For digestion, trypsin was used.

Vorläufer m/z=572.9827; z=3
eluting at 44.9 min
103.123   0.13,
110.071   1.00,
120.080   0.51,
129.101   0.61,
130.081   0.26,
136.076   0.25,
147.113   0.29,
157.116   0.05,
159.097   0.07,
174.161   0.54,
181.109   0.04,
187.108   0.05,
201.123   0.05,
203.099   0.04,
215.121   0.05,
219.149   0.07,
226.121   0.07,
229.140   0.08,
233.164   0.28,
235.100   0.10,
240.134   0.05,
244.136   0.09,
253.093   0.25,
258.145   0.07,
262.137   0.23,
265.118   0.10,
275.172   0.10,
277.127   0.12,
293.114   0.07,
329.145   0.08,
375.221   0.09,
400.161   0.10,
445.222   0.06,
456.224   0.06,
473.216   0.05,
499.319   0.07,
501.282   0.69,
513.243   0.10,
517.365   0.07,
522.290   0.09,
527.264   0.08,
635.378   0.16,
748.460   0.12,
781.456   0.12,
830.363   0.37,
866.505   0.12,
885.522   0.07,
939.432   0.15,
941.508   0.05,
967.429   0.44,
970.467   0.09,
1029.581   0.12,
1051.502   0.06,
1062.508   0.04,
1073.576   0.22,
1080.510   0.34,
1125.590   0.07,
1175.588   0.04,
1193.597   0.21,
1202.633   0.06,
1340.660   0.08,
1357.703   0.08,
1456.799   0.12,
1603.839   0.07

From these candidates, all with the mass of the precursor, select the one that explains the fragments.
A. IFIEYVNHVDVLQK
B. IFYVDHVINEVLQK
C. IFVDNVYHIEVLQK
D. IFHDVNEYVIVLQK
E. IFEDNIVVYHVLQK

Select C (IFVDNVYHIEVLQK).

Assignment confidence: 99%
Peak annotations:
110.071 → immonium H
120.080 → immonium F
129.101 → y1-H2O
136.076 → immonium Y
147.113 → y1
233.164 → a2
258.145 → y2-NH3
275.172 → y2
329.145 → int. VDN
866.505 → y7
970.467 → b8-H2O
1029.581 → y8
1340.660 → y11-NH3
1357.703 → y11
1456.799 → y12
1603.839 → y13
Further peaks fit a co-eluting peptide: HDFITTDHLLFIDK, 3+, precursor 572.30. Ions: b2 253.093, y2 262.137, y3 375.221, b3 400.161, b4 513.243, y4 522.290, y5 635.378, y6 748.460, b7 830.363, y7 885.522, b8 967.429, b9 1080.510, b10 1193.597, y10 1202.633